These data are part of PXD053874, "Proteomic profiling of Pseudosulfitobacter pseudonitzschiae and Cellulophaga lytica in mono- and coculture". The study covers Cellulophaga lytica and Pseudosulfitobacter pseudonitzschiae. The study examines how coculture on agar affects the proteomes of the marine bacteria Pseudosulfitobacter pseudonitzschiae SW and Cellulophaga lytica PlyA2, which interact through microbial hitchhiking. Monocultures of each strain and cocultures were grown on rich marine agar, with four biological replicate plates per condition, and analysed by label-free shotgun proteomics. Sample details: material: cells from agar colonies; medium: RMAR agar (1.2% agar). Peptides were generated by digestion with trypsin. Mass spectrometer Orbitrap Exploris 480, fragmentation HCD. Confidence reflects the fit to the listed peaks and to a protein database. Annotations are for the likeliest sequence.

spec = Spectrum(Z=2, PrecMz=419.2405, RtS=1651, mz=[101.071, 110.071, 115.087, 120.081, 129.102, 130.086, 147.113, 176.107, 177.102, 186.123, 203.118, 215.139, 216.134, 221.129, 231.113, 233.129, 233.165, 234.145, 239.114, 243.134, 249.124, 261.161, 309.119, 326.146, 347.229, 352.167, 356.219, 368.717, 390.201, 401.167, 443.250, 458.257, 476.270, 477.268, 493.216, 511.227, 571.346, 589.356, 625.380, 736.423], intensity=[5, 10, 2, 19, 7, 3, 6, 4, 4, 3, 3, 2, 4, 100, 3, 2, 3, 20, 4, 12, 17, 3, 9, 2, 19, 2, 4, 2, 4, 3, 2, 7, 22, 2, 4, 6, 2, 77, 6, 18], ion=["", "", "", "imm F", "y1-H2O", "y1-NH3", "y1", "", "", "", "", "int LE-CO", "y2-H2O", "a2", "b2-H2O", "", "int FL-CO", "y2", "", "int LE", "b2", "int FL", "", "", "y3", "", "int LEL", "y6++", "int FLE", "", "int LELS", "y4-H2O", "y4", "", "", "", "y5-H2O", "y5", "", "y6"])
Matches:
  TFLELSK	very strong, 99%
Monoisotopic mass: 836.4644 Da | Precursor error: +2.5 ppm | Intensity explained: 83% | Protein match: Periplasmic chaperone PpiD (Celly_0796, F0RCF1) | Taxon: Cellulophaga lytica | Measured neutral mass: 836.466 Da